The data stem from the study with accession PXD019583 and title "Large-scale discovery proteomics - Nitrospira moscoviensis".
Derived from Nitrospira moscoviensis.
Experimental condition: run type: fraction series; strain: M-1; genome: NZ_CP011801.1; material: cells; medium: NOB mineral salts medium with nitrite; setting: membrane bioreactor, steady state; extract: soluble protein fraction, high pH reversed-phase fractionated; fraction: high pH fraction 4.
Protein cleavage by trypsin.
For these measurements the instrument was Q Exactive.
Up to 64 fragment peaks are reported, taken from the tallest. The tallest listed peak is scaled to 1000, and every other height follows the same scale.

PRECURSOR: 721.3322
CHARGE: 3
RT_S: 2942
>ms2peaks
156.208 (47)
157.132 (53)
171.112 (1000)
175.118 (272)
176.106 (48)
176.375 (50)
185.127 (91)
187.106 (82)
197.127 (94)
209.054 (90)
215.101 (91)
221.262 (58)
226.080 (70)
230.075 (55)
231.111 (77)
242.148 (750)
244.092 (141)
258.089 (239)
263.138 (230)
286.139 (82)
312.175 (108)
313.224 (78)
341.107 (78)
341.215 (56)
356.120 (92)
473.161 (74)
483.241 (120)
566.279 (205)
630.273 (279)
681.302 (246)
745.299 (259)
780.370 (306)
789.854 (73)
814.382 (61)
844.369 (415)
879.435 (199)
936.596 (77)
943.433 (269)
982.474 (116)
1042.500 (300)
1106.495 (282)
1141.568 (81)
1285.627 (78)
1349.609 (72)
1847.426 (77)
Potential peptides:
- GIAVDQNDGSVYVVDM(+15.99)GNHR (0.99)
Calculated monoisotopic mass: 2160.9858 Da | Precursor error: -5.1 ppm | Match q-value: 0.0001 | Source protein: Putative NHL repeat protein (NITMOv2_1342, A0A0K2G9Z7) | Observed mass: 2160.975 Da | Order not shown by the fragments: G1-I2, D5-Q6, N7-D8, G9-V11, G17-N18
Fragment ions:
157.132	internal-IA-CO
171.112	b2
175.118	y1
185.127	internal-IA
187.106	internal-SV
215.101	internal-VD
230.075	internal-ND
242.148	b3
244.092	internal-DQ
263.138	internal-VY
286.139	internal-AVD
312.175	y2
313.224	a4
341.215	b4
473.161	internal-DQND
483.241	y4
566.279	y5-CH4SO
630.273	y5
681.302	y6-CH4SO
745.299	y6
780.370	y7-CH4SO
789.854	y14++
844.369	y7
879.435	y8-CH4SO
943.433	y8
1042.500	y9-CH4SO
1106.495	y9
1141.568	y10-CH4SO
1285.627	y12-CH4SO
1349.609	y12